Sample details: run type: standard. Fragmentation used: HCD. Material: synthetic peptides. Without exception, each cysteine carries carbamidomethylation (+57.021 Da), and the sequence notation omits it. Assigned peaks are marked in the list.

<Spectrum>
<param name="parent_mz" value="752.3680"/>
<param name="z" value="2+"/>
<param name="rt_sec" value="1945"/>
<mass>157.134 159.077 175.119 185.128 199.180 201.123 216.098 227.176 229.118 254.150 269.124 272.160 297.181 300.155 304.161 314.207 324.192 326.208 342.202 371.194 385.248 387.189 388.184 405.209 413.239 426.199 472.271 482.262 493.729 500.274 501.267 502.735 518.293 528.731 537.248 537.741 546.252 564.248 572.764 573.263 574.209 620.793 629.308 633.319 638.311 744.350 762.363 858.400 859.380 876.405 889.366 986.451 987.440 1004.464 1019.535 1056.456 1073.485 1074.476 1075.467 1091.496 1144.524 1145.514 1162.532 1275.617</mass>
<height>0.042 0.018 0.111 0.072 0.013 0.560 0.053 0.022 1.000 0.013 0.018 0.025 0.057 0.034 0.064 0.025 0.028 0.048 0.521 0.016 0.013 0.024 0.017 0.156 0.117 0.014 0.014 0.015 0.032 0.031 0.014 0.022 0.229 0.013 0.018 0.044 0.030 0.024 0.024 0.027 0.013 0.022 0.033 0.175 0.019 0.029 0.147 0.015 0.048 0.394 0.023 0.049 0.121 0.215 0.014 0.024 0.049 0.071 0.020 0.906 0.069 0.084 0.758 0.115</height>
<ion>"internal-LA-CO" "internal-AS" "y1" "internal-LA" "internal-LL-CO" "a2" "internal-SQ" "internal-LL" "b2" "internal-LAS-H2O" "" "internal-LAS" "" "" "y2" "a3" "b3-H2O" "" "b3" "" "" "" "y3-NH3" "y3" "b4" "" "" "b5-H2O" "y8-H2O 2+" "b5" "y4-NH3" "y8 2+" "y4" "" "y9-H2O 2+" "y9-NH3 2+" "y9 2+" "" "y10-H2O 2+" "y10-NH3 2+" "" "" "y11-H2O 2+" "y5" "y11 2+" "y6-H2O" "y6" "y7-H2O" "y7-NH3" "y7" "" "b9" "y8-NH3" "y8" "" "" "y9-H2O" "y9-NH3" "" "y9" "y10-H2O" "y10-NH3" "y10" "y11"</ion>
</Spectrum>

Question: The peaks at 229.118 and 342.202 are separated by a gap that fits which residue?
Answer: The difference is 113.084, which corresponds to leucine or isoleucine (L/I), residue mass 113.084.

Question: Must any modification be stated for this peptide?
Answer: No, nothing to report.

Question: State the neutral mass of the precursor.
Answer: 1502.721 Da [(m/z − 1.00728) × 2].

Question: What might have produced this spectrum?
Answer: DLLASQNEDLTER
Estimated confidence: 0.99
Runners-up: -

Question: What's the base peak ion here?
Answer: m/z 229.118 represents b2, namely the first 2 residues (DL), charge 1+.

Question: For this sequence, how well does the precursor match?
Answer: m/z calculated: 752.3679. Resulting error: +0.1 ppm.

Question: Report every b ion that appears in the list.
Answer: b2, b3, b4, b5 and b9.